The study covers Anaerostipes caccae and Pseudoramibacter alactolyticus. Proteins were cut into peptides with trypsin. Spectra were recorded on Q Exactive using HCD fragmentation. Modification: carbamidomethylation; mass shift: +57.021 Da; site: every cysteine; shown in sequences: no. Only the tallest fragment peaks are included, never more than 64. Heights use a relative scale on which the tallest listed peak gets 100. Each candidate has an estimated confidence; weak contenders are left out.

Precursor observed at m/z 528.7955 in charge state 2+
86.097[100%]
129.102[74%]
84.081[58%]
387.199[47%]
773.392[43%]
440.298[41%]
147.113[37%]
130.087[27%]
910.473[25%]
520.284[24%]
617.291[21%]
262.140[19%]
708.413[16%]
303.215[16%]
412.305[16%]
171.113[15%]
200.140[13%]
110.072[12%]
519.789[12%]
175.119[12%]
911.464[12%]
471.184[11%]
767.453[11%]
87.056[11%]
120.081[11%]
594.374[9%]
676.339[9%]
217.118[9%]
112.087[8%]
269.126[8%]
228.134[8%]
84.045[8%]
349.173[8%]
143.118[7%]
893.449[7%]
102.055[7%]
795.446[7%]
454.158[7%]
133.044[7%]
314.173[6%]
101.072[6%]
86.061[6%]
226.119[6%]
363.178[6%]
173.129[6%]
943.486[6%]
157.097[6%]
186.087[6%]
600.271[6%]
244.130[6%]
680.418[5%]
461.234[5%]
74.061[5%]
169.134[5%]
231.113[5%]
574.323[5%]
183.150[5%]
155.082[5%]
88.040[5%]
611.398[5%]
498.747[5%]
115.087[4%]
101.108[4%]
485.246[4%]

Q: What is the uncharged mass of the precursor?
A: First m/z − 1.00728, then × 2: 1055.576 Da.

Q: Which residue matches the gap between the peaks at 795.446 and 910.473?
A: Observed difference: 115.027. Matching residue: aspartate (D). Residue mass: 115.027.

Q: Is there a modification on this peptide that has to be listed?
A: No reportable modification.

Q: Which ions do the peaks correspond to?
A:
mz,ion
86.10,L/I immonium
129.10,y1-H2O
84.08,K-NH3 immonium
440.30,b4
147.11,y1
130.09,y1-NH3
910.47,b9
520.28,prec-NH3(2+)
617.29,y6
262.14,y2
708.41,b7
412.31,a4
519.79,prec-H2O(2+)
471.18,internal-PGNSD
767.45,a8
87.06,N immonium
594.37,b6
112.09,R-NH3 immonium
269.13,internal-PGN
349.17,y3
893.45,b9-NH3
795.45,b8
244.13,y2-H2O
680.42,a7
88.04,D immonium
101.11,K immonium

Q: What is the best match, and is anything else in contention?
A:
1. RIGLPGNSDK [almost certain, 99%]

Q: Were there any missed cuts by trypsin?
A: Yes: after R1 (1 in all).

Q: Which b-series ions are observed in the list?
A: b4, b6, b7, b8 and b9.